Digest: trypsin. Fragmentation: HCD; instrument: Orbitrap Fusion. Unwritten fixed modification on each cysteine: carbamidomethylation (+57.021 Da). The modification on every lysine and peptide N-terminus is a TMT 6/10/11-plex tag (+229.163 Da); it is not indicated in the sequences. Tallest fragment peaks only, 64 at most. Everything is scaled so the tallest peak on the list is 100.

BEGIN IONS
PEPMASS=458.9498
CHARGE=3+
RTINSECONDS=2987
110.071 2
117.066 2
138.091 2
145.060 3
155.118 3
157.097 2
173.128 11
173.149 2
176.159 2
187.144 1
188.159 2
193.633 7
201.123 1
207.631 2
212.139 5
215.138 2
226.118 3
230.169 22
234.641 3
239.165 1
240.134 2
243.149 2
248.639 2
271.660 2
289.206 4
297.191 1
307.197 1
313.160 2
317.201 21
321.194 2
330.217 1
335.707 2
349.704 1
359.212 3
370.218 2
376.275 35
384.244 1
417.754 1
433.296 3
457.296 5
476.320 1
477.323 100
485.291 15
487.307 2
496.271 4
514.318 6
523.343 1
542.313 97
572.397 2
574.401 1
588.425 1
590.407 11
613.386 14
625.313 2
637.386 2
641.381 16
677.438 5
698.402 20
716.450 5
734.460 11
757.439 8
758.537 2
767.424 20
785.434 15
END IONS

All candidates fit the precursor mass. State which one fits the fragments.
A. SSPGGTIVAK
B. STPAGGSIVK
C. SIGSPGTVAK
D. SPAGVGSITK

The answer is D, SPAGVGSITK. Matching the b and y ions to the spectrum gives 2 for A, 3 for B, 3 for C and 12 for D.

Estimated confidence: 0.99
Labelled peaks: 117.066 is int(GS-CO), 145.060 is int(GS), 157.097 is int(GV), 173.128 is int(SI-CO), 187.144 is int(IT-CO), 201.123 is int(SI), 215.138 is int(IT), 226.118 is int(PAG), 230.169 is whole tag, 239.165 is y2 2+, 289.206 is a1, 317.201 is b1, 330.217 is y4-H2O 2+, 376.275 is y1, 457.296 is a3, 477.323 is y2, 485.291 is b3, 514.318 is a4, 542.313 is b4, 572.397 is y3-H2O, 590.407 is y3, 613.386 is a5, 641.381 is b5, 677.438 is y4, 698.402 is b6, 716.450 is y5-H2O, 734.460 is y5, 757.439 is a7, 767.424 is b7-H2O, 785.434 is b7